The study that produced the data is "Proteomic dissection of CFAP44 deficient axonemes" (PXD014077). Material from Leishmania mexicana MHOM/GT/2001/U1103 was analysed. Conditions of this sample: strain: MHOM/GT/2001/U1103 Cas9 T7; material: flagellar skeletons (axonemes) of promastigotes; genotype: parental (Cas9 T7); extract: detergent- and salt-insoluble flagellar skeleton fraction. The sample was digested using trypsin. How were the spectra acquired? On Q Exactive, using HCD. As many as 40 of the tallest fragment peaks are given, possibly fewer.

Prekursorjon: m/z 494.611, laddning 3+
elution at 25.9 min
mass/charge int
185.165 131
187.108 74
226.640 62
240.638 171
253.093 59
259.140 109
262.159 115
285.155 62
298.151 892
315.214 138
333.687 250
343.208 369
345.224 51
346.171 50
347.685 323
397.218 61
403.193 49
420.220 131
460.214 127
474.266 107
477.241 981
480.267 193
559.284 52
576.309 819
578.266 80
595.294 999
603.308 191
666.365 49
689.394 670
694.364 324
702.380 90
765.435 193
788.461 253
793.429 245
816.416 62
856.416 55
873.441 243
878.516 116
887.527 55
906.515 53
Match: RSVHDVVLVGGSTR
Chance of being right: 0.99
Molecular formula: C62H108N22O20
Explained intensity: 84%
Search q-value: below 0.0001
Residues the ladder does not order: R1-V3, G11-R14
Fragment matches:
420.220,y4
477.241,y5
576.309,y6
689.394,y7
788.461,y8
887.527,y9
343.208,b3
480.267,b4
240.638,b4²⁺
595.294,b5
298.151,b5²⁺
694.364,b6
347.685,b6²⁺
793.429,b7
397.218,b7²⁺
906.515,b8
259.140,y2-NH3
346.171,y3-NH3
403.193,y4-NH3
460.214,y5-NH3
559.284,y6-NH3
578.266,b5-NH3
315.214,a3
666.365,a6
765.435,a7
878.516,a8
187.108,int. SV
253.093,int. HD